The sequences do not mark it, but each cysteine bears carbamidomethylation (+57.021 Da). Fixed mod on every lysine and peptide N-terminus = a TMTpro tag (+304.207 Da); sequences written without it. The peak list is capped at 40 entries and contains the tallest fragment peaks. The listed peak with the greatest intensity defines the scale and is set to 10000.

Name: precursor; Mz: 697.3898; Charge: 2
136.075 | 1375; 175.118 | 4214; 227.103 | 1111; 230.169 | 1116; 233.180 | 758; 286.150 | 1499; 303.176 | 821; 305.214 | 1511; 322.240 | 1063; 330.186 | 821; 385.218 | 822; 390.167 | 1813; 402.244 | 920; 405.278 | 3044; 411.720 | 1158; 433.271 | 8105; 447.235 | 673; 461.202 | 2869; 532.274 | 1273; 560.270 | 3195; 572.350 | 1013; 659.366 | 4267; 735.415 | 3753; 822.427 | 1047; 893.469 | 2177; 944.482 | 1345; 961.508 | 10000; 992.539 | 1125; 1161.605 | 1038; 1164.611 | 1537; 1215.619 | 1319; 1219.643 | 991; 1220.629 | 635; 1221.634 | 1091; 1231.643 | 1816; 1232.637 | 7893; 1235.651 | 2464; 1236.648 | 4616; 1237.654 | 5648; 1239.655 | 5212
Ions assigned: 175.118 = y1 | 303.176 = y2 | 402.244 = y3 | 572.350 = y5 | 735.415 = y6 | 961.508 = y8 | 433.271 = b1 | 659.366 = b3 | 822.427 = b4 | 893.469 = b5 | 992.539 = b6 | 286.150 = y2-NH3 | 385.218 = y3-NH3 | 944.482 = y8-NH3 | 405.278 = a1 | 227.103 = internal PE | 390.167 = internal PEY | 461.202 = internal PEYA | 560.270 = internal PEYAV | 136.075 = imm. Y | 305.214 = intact tag
Ranked matches:
1. QPEYAVVQR [firm, 99%]
PTMs: only the fixed ones
Theoretical neutral mass: 1392.7686 Da
Matched intensity: 58%
Bond coverage: 7 of 8
From protein: Neuronal cell adhesion molecule (NRCAM, Q92823)
Location: 551-559

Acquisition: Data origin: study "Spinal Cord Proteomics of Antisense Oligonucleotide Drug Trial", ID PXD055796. This sample is of Homo sapiens origin. The digest was prepared with trypsin. Instrument: Orbitrap Astral, HCD.